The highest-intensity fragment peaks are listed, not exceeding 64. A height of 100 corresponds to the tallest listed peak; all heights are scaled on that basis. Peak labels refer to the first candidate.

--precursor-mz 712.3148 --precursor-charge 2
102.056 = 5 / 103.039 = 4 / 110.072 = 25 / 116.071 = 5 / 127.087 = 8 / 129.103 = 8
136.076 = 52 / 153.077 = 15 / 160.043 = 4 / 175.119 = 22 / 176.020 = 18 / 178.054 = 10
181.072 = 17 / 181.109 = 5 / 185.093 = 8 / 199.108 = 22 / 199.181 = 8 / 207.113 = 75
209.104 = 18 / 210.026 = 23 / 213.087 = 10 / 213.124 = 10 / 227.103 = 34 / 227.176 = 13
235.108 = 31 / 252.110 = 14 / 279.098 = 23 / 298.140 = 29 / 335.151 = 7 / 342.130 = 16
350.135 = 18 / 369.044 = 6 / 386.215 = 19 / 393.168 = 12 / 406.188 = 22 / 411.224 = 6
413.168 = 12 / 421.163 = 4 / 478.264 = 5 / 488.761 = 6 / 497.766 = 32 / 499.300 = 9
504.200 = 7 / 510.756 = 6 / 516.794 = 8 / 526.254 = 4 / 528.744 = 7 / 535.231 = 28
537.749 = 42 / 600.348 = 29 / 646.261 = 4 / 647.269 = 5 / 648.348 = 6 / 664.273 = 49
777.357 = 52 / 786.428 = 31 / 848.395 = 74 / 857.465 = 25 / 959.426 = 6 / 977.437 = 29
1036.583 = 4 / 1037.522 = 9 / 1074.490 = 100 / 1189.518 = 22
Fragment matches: 175.119 [y1 +R] | 335.151 [y2 +C[Carbamidomethyl]] | 406.188 [y3 +A] | 535.231 [y4 +E] | 664.273 [y5 +E] | 777.357 [y6 +L] | 848.395 [y7 +A] | 977.437 [y8 +E] | 1074.490 [y9 +P] | 537.749 [y9²⁺] | 1189.518 [y10 +D] | 235.108 [b2 +AY] | 350.135 [b3 +D] | 647.269 [b6 +PEA] | 646.261 [y5-H2O] | 959.426 [y8-H2O] | 528.744 [y9-H2O²⁺] | 207.113 [a2] | 185.093 [int DP-CO] | 199.108 [int PE-CO] | 213.087 [int DP] | 227.103 [int PE] | 279.098 [int YD] | 298.140 [int PEA] | 342.130 [int DPE] | 411.224 [int PEAL] | 413.168 [int DPEA] | 102.056 [imm. E] | 136.076 [imm. Y]
Rank 1: AYDPEALEEAC[Carbamidomethyl]R, 99%
Theoretical neutral mass: 1422.6085 Da | Precursor error: +4.6 ppm | Explained intensity: 66% | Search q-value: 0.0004 | Protein: UDP-glucose 6-dehydrogenase (rkpK, A0A0S4KP99) | Protein's organism: Candidatus Nitrospira | Observed mass: 1422.615 Da | Residues whose order the peaks leave open: A1-Y2

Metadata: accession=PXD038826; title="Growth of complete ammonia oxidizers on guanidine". Species: Candidatus Nitrospira inopinata. Proteolysis: trypsin. Data were collected with HCD fragmentation on Q Exactive HF.